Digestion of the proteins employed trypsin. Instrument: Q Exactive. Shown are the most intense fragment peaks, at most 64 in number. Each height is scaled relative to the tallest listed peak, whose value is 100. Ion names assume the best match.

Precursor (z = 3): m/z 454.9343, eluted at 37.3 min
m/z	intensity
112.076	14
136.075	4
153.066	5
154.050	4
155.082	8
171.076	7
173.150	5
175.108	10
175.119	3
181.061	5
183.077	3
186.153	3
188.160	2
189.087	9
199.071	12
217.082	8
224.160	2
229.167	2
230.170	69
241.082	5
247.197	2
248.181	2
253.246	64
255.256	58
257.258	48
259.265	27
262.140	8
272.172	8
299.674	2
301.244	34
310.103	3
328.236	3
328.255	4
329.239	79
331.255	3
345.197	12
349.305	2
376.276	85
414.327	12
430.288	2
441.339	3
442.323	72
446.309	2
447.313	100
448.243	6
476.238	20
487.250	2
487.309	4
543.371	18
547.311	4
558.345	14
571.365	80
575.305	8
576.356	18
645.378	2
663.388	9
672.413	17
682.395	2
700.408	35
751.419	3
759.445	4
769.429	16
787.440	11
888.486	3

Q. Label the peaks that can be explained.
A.
y2 447.313
y1 376.276
b3 571.365
b1 329.239
b2 442.323
whole tag 230.170
b4 700.408
a1 301.244
a3 543.371
y3 576.356
a4 672.413
b5-H2O 769.429
y3-H2O 558.345
a2 414.327
int. ES-H2O 199.071
b5 787.440
int. ES-CO 189.087
y4 663.388
int. ES 217.082
a5 759.445
b4-H2O 682.395
y2-NH3 430.288
y2++ 224.160
y4-H2O 645.378

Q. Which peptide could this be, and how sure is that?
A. [TMT6plex]-VIEESEAK[TMT6plex]
Confidence: 99%

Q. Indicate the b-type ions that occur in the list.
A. b1, b2, b3, b4 and b5.